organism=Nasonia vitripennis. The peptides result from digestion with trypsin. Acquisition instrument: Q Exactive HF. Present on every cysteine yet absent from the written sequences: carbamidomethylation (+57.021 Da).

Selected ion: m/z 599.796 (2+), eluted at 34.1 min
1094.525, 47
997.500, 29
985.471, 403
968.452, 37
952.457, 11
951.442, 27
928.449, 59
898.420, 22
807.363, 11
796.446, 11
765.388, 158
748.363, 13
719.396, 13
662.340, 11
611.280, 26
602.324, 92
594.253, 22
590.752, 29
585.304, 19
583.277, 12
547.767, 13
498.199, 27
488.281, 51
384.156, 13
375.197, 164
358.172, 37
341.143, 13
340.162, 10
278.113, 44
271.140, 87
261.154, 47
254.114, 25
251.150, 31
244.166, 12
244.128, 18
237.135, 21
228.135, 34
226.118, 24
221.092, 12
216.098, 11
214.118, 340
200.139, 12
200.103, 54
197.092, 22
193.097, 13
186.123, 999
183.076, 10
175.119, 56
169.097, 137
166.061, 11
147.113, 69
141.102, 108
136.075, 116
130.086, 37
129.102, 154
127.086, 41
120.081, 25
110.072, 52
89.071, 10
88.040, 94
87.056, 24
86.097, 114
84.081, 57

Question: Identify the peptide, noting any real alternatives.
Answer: NVGYYNINNK, 0.99

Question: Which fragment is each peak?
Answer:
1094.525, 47 n/a
997.500, 29 n/a
985.471, 403 y(8)
968.452, 37 y(8)-NH3
952.457, 11 n/a
951.442, 27 n/a
928.449, 59 y(7)
898.420, 22 n/a
807.363, 11 b(7)-NH3
796.446, 11 n/a
765.388, 158 y(6)
748.363, 13 y(6)-NH3
719.396, 13 n/a
662.340, 11 n/a
611.280, 26 n/a
602.324, 92 y(5)
594.253, 22 n/a
590.752, 29 n/a
585.304, 19 n/a
583.277, 12 n/a
547.767, 13 n/a
498.199, 27 int. GYYN
488.281, 51 y(4)
384.156, 13 int. GYY
375.197, 164 y(3)
358.172, 37 y(3)-NH3
341.143, 13 n/a
340.162, 10 n/a
278.113, 44 int. YN
271.140, 87 b(3)
261.154, 47 y(2)
254.114, 25 b(3)-NH3
251.150, 31 n/a
244.166, 12 n/a
244.128, 18 y(2)-NH3
237.135, 21 n/a
228.135, 34 int. NI
226.118, 24 n/a
221.092, 12 int. GY
216.098, 11 n/a
214.118, 340 b(2)
200.139, 12 int. NI-CO
200.103, 54 n/a
197.092, 22 b(2)-NH3
193.097, 13 int. GY-CO
186.123, 999 a(2)
183.076, 10 n/a
175.119, 56 n/a
169.097, 137 n/a
166.061, 11 n/a
147.113, 69 y(1)
141.102, 108 n/a
136.075, 116 Y immonium
130.086, 37 y(1)-NH3
129.102, 154 y(1)-H2O
127.086, 41 n/a
120.081, 25 n/a
110.072, 52 n/a
89.071, 10 n/a
88.040, 94 n/a
87.056, 24 a(1)
86.097, 114 L/I immonium
84.081, 57 K-NH3 immonium

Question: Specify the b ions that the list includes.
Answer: b2 and b3.